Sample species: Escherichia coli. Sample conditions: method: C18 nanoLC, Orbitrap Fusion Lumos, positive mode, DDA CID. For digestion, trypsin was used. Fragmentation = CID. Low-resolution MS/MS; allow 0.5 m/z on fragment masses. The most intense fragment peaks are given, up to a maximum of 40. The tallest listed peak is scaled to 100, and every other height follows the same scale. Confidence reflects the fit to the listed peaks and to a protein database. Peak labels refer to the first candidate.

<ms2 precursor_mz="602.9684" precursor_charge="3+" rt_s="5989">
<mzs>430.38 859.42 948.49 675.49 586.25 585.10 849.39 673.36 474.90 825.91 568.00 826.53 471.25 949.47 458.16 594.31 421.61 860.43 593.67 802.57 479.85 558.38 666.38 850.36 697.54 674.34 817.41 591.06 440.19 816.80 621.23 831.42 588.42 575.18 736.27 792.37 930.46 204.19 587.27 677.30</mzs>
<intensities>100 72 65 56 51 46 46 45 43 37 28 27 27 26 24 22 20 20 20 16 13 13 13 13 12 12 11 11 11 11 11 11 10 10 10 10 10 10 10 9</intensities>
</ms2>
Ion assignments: 204.19 [y2 +GK], 471.25 [y5 +GPL], 586.25 [y6 +D], 673.36 [y7 +S], 859.42 [y8 +W], 430.38 [y8^2], 479.85 [y9^2 +V], 594.31 [y11^2 +DL], 675.49 [y12^2 +Y], 825.91 [y15^2 +DSV], 458.16 [b5], 621.23 [b6 +Y], 736.27 [b7 +D], 849.39 [b8 +L], 948.49 [b9 +V], 474.90 [b9^2], 568.00 [b10^2 +W], 697.54 [b13^2 +SDG], 802.57 [b15^2 +PL], 666.38 [y12-H2O^2], 440.19 [b5-H2O], 930.46 [b9-H2O], 587.27 [y6 iso1], 674.34 [y7 iso1], 850.36 [b8 iso1], 860.43 [y8 iso1], 949.47 [b9 iso1]
Matches:
  GVDSVYDLVWSDGPLGK [firm, 99%]
PTMs: none; Monoisotopic mass: 1805.8836 Da; Intensity explained: 79%; Bonds covered: 11 of 16; Observed mass: 1805.883 Da; Cleavage: one end was not made by the enzyme; Residues the ladder does not order: G1-V2, D3-V5, P14-L15, G16-K17